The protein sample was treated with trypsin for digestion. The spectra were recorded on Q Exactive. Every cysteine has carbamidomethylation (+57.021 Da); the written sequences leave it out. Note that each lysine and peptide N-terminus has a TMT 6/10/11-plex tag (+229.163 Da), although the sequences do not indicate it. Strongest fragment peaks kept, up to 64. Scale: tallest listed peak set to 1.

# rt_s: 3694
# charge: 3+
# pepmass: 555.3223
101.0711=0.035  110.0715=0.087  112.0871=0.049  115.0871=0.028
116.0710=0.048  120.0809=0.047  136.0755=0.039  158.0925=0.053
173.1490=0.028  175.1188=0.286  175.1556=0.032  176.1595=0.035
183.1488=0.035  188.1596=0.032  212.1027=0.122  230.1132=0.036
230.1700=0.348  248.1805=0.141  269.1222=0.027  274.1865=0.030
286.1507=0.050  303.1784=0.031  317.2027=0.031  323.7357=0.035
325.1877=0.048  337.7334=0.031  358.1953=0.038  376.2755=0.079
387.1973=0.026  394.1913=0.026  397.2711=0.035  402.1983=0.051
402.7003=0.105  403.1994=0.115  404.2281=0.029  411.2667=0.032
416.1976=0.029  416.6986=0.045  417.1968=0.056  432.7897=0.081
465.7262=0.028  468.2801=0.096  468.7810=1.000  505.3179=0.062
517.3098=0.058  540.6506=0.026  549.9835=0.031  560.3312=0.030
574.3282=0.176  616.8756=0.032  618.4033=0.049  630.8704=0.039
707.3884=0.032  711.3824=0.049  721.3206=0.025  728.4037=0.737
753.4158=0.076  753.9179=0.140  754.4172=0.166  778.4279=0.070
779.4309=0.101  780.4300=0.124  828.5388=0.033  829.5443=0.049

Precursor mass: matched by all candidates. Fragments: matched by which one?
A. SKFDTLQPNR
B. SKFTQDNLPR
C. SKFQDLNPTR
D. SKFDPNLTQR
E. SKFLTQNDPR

D, namely SKFDPNLTQR. Counting the matched b and y ions gives 6 for A, 4 for B, 5 for C, 11 for D and 5 for E.

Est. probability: 0.99
What each peak is: {"101.0711": "imm(Q)", "112.0871": "imm(R-NH3)", "120.0809": "imm(F)", "158.0925": "y1-NH3", "175.1188": "y1", "212.1027": "int(PN)", "230.1132": "int(TQ)", "230.1700": "whole tag", "286.1507": "y2-NH3", "303.1784": "y2", "317.2027": "b1", "325.1877": "int(PNL)", "337.7334": "b2^2", "387.1973": "y3-NH3", "404.2281": "y3", "411.2667": "b3^2", "468.7810": "b4^2", "517.3098": "y4", "574.3282": "b6^2", "630.8704": "b7^2", "711.3824": "y6-NH3", "728.4037": "y6"}